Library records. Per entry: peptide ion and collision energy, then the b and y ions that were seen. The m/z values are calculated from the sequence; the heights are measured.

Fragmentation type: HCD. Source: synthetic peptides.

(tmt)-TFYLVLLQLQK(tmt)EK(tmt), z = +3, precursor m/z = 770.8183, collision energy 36
331.218 276 b1
376.276 723 y1
478.286 404 b2
495.821 383 y4++
505.318 446 y2
552.363 255 y5++
616.392 276 y6++
641.350 489 b3
672.934 340 y7++
729.476 361 y8++
754.434 978 b4
779.011 361 y9++
835.553 213 y10++
853.502 999 b5
862.576 213 y3
903.568 298 b11++
917.084 319 y11++
966.586 765 b6
968.090 361 b12++
990.635 617 y4
1079.670 574 b7
1103.719 425 y5

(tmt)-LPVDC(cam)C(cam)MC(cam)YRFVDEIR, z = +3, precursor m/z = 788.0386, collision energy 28
175.119 270 y1
288.203 999 y2
343.254 749 b1
417.246 569 y3
440.307 10 b2
532.273 20 y4
539.375 50 b3
549.291 10 y8++
631.341 20 y5
654.402 320 b4
778.409 60 y6
792.853 20 b10++
814.433 30 b5
854.857 270 y12++
915.922 20 b12++
973.435 230 b13++
1010.431 280 y15++
1037.956 200 b14++
1094.499 30 b15++
1105.504 40 b7

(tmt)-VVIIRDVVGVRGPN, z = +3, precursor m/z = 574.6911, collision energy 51
133.061 70 y1
230.114 260 y2
287.135 140 y3
329.239 719 b1
405.792 60 b5++
428.307 999 b2
443.236 40 y4
463.305 350 b6++
512.839 70 b7++
541.391 609 b3
542.305 20 y5
562.374 40 b8++
590.884 220 b9++
599.326 170 y6
640.419 30 b10++
654.475 120 b4
698.394 100 y7
797.463 100 y8
912.490 60 y9
1024.672 20 b7

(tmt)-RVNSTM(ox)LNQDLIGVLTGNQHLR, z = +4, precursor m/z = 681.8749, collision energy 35
175.119 100 y1
213.135 10 y3++
288.203 30 y2
362.696 30 y6++
394.235 20 b5++
413.220 70 y7++
425.262 30 y3
467.753 110 b6++
469.762 30 y8++
524.295 80 b7++
547.807 10 y10++
553.320 30 y4
581.316 110 b8++
645.345 70 b9++
667.363 80 y5
702.859 999 b10++
724.385 220 y6
759.401 440 b11++
782.434 30 y14++
815.943 70 b12++
825.433 390 y7
844.454 330 b13++
893.988 60 b14++
938.517 270 y8
1037.585 70 y9
1094.607 340 y10
1207.691 100 y11

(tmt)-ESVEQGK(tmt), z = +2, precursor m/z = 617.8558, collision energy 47
359.213 719 b1
376.276 370 y1
433.297 500 y2
446.245 999 b2
545.313 390 b3
561.356 420 y3
674.356 460 b4
690.398 260 y4
789.467 100 y5
802.414 180 b5
876.499 120 y6

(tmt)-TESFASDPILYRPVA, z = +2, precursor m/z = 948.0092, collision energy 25
286.176 30 y3
442.277 20 y4
605.341 20 y5
718.425 20 y6
765.398 20 b5
805.425 240 b12++
852.430 20 b6
903.485 90 b14++
928.561 999 y8
967.457 889 b7
1043.588 10 y9
1130.620 20 y10
1177.594 20 b9
1290.678 20 b10
1453.741 10 b11

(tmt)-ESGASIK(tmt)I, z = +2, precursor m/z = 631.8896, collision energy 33
132.102 10 y1
359.213 679 b1
446.245 210 b2
489.360 340 y2
503.266 110 b3
566.342 999 b7++
574.303 200 b4
602.444 110 y3
661.335 230 b5
689.476 180 y4
760.513 50 y5
774.419 200 b6
817.534 160 y6
904.567 400 y7

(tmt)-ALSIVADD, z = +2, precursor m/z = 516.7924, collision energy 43
134.045 150 y1
249.072 140 y2
301.207 220 b1
414.291 280 b2
501.323 999 b3
614.407 470 b4
713.476 90 b5

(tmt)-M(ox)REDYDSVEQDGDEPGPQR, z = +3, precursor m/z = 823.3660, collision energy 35
175.119 160 y1
277.656 90 y5++
303.178 10 y2
389.192 160 b4++
400.230 70 y3
457.252 100 y4
528.237 200 b6++
554.305 999 y5
571.753 100 b7++
621.287 40 b8++
683.347 579 y6
685.808 110 b9++
749.838 30 b10++
798.374 70 y7
807.351 80 b11++
855.396 539 y8
893.375 110 b13++
957.897 40 b14++
970.422 300 y9
1046.446 40 y18++
1055.467 30 b6
1098.481 200 y10
1142.499 30 b7
1227.524 220 y11
1241.567 20 b8
1326.592 50 y12
1370.610 20 b9
1413.624 230 y13
1691.714 70 y15